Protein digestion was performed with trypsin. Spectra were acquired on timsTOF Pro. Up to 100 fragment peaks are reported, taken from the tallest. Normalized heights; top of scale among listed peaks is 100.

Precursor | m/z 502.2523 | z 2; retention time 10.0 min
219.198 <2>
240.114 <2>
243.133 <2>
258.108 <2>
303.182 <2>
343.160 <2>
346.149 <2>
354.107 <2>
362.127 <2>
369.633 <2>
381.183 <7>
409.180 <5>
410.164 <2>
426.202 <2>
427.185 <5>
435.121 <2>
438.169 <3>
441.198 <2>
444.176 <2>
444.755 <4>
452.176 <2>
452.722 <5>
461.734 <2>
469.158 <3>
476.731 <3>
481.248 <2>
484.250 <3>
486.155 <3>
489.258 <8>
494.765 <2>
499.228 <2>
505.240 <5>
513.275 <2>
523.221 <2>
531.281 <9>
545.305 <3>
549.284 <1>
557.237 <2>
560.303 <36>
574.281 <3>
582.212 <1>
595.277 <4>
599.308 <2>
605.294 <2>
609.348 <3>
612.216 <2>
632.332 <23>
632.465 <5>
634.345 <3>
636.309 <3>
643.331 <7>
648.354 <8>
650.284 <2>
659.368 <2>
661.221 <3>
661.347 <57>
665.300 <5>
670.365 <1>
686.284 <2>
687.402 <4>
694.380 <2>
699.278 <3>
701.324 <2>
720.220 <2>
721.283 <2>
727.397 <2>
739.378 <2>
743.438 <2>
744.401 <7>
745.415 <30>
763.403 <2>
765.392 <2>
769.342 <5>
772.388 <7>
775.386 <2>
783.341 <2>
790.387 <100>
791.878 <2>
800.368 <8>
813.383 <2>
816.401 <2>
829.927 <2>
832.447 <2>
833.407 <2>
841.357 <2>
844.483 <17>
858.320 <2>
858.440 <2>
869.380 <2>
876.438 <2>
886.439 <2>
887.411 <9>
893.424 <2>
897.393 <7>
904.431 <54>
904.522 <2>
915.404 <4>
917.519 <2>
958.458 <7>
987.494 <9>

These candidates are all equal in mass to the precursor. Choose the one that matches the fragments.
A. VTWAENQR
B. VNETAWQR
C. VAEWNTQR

Option B.

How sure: very high
Fragment annotation:
m/z 303.182: y2
m/z 343.160: b3
m/z 426.202: b4-H2O
m/z 427.185: b4-NH3
m/z 452.722: y7++
m/z 489.258: y3
m/z 560.303: y4
m/z 643.331: y5-H2O
m/z 661.347: y5
m/z 701.324: b6
m/z 772.388: y6-H2O
m/z 790.387: y6
m/z 887.411: y7-NH3
m/z 904.431: y7